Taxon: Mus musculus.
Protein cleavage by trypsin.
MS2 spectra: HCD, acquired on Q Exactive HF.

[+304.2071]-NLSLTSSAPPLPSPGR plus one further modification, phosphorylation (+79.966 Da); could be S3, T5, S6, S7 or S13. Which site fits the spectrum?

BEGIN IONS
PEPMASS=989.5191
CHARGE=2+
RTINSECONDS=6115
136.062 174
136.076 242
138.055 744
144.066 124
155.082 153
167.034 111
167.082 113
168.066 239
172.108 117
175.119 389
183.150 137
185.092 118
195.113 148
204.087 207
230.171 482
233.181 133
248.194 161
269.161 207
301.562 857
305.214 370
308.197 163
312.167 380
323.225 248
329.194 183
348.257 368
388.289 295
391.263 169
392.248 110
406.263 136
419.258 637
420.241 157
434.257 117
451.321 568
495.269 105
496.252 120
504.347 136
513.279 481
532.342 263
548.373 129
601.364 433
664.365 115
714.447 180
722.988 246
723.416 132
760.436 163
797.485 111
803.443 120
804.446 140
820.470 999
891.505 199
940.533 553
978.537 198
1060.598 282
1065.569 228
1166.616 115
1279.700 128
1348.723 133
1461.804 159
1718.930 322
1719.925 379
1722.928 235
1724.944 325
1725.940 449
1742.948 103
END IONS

The site of modification is S3; the peptide is [+304.2071]-NLS[+79.9663]LTSSAPPLPSPGR. S3, not T5, is consistent with y12 at 1166.616 and y13 at 1279.700. Looking at y11 at 1065.569, y12 at 1166.616 and y13 at 1279.700, the match is with S3, not with S6. Judged by y10 at 978.537, y11 at 1065.569 and y13 at 1279.700, the fit is to S3 and not to S7.

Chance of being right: 99%
Annotation: int(PG) at 155.082, int(PS-H2O) at 167.082, y1 at 175.119, int(PS) at 185.092, int(PP) at 195.113, tag ion at 305.214, int(PPL) at 308.197, y3-NH3 at 312.167, y3 at 329.194, a1 at 391.263, b1 at 419.258, y5-H2O at 495.269, y5-NH3 at 496.252, a2 at 504.347, y5 at 513.279, b2 at 532.342, b3-H3PO4 at 601.364, b4-H3PO4 at 714.447, y7 at 723.416, y8-NH3 at 803.443, y8 at 820.470, y9 at 891.505, precursor-H3PO4 2+ at 940.533, y10 at 978.537, b8-H3PO4 at 1060.598, y11 at 1065.569, y12 at 1166.616, y13 at 1279.700, y14-H3PO4 at 1348.723, y15-H3PO4 at 1461.804